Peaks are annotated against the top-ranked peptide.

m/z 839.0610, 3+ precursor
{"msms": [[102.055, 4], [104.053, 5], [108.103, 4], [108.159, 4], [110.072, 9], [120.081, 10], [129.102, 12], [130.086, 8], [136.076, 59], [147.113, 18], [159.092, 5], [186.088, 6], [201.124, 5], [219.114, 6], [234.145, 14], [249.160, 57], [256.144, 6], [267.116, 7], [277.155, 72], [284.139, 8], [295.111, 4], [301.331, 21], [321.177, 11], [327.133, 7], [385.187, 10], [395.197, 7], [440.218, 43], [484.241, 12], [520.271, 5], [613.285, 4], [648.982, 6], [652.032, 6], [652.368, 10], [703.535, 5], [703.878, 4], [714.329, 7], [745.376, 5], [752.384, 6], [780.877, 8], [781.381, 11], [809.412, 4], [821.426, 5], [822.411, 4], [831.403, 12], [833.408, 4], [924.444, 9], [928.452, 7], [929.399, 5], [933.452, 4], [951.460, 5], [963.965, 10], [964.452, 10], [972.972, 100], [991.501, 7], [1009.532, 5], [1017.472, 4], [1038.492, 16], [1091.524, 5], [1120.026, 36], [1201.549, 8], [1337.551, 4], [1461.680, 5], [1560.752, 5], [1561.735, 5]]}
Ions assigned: 102.06 = imm. E; 104.05 = imm. M; 129.10 = y1-H2O; 130.09 = y1-NH3; 136.08 = imm. Y; 147.11 = y1; 159.09 = imm. W; 234.15 = y2; 249.16 = a2; 256.14 = internal-PW-CO; 267.12 = internal-YM-CO; 277.16 = b2; 284.14 = internal-PW; 295.11 = internal-YM; 321.18 = y3; 327.13 = internal-YY; 385.19 = internal-PWT; 440.22 = b3; 484.24 = y4; 613.29 = y5; 714.33 = y6; 780.88 = y13^2; 781.38 = y13^2 iso1; 831.40 = y14^2; 924.44 = y15^2; 963.97 = y16-H2O^2; 964.45 = y16-NH3^2; 972.97 = y16^2; 1038.49 = y17^2; 1120.03 = y18^2; 1201.55 = y19^2; 1560.75 = y13
Sequence: IYYMPWTPYRTDTLTEYSSK
How sure: highly likely
Mods: none; Chemical formula: C117H167N25O35S; Calculated mass: 2514.1777 Da; Error: -6.6 ppm; Source protein: Adhesion G protein-coupled receptor L3 (Adgrl3, Q80TS3)

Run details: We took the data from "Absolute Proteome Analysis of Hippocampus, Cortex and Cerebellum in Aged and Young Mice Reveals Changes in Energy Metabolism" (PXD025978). The sample derives from Mus musculus. Label-free total protein approach proteomics comparing young (1 month) and aged (22 month) mouse brains. Hippocampus, frontal cortex and cerebellum from five animals per age group were analysed to assess age-related changes in energy metabolism and neurotransmission proteins. Sample conditions: strain: C57BL/10J; extract: SDS lysate, MED FASP LysC and trypsin digest. For digestion, trypsin was used. Setup: Q Exactive HF, HCD.